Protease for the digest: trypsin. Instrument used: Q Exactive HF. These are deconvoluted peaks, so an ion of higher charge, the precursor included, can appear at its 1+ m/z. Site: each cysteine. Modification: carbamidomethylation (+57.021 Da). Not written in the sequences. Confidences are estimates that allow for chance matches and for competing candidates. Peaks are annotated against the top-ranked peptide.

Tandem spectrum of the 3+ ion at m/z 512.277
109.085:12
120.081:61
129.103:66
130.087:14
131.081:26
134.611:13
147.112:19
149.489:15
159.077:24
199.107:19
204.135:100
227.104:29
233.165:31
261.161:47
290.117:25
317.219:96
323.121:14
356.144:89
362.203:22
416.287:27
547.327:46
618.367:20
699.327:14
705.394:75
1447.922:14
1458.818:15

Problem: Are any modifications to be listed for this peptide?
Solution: None to report.

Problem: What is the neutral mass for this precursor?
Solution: A neutral mass of 1533.809 Da follows from (m/z − 1.00728) × 3.

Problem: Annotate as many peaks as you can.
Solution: 147.112 (y1 +K); 204.135 (y2 +G); 317.219 (y3 +L); 416.287 (y4 +V); 547.327 (y5 +M); 618.367 (y6 +A); 705.394 (y7 +S); 261.161 (b2 +IF); 362.203 (b3 +T); 129.103 (y1-H2O); 130.087 (y1-NH3); 699.327 (b6-H2O); 233.165 (a2); 131.081 (internal SA-CO); 159.077 (internal SA); 199.107 (internal TP); 227.104 (internal PE); 290.117 (internal SAM); 356.144 (internal PEE); 120.081 (imm F)

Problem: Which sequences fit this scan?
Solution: IFTPEEISAMVLGK [99%]